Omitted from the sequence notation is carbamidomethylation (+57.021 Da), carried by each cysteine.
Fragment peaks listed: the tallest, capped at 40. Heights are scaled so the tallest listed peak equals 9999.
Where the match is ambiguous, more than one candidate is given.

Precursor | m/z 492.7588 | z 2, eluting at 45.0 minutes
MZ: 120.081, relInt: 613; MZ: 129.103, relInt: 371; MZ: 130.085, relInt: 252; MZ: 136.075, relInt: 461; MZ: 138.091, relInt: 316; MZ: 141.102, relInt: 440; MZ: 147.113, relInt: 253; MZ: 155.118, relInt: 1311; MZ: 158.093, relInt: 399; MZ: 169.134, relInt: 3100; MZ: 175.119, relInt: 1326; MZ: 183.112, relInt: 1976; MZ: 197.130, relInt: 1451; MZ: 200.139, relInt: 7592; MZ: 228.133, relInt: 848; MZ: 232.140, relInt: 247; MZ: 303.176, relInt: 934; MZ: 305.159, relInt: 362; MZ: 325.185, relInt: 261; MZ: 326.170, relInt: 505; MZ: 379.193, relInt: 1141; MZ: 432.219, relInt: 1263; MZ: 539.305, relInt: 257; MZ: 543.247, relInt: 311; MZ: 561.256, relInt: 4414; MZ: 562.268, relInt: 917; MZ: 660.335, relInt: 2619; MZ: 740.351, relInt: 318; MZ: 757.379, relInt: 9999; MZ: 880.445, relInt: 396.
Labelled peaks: 175.119 is y1, 232.140 is y2, 303.176 is y3, 432.219 is y4, 561.256 is y5, 660.335 is y6, 757.379 is y7, 379.193 is y7++, 228.133 is b2, 325.185 is b3, 158.093 is y1-NH3, 543.247 is y5-H2O, 740.351 is y7-NH3, 200.139 is a2, 169.134 is int(PV-CO), 197.130 is int(PV), 326.170 is int(PVE)
Hits:
#1 NLPVEEAGR (confidence 99%)
Modified residues: none
Elemental formula: C41H69N13O15
Error: -0.6 ppm
Backbone bonds with an ion: 7 of 8
Protein's organism: Rattus norvegicus
Neutral mass: 983.503 Da

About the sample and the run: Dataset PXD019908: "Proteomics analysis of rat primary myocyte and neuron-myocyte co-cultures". Sample from Rattus norvegicus. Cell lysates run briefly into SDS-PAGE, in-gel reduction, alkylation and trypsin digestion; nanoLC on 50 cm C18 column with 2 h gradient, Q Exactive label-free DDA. Recorded for this sample: material: neonatal cardiomyocyte and sympathetic neuron co-culture cells; treatment: co-culture with sympathetic stellate neurons. Digestion protease: trypsin. MS instrument: Q Exactive.